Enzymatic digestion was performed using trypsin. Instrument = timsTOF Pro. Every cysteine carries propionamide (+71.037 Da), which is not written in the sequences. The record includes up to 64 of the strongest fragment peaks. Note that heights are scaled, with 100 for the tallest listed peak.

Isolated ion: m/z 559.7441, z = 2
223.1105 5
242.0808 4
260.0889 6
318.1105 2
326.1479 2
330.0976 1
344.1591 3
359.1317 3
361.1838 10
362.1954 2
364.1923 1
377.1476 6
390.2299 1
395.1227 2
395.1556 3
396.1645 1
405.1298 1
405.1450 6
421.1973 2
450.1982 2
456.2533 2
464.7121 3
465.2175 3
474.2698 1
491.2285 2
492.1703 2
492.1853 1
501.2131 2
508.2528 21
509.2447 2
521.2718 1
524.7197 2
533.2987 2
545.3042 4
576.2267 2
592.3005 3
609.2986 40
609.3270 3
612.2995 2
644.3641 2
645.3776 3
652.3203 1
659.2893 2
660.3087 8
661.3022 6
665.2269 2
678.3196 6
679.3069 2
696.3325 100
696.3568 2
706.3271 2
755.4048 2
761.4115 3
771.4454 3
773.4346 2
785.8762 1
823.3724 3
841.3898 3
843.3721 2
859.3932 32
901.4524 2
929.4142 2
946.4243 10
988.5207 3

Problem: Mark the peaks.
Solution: 361.1838: y3; 508.2528: y4; 609.2986: y5; 696.3325: y6; 859.3932: y7; 946.4243: y8; 260.0889: b3; 344.1591: y3-NH3; 491.2285: y4-NH3; 678.3196: y6-H2O; 679.3069: y6-NH3; 841.3898: y7-H2O; 421.1973: y7-H2O^2+; 929.4142: y8-NH3; 464.7121: y8-H2O^2+; 242.0808: b3-H2O; 405.1450: b4-H2O; 492.1703: b5-H2O; 395.1556: int GSYS; 465.2175: y8-H2O^2+ 13C

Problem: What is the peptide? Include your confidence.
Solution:
* DGSYSTFGER (secure)

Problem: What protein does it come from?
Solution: Pregnancy zone protein (PZP, P20742), residues 1028 to 1037; the same sequence is also encoded elsewhere (other genes: 1).

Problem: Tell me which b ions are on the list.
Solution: b3.

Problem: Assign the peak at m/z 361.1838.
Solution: What appears at m/z 361.1838 is y3, namely the last 3 residues (GER), charge 1+.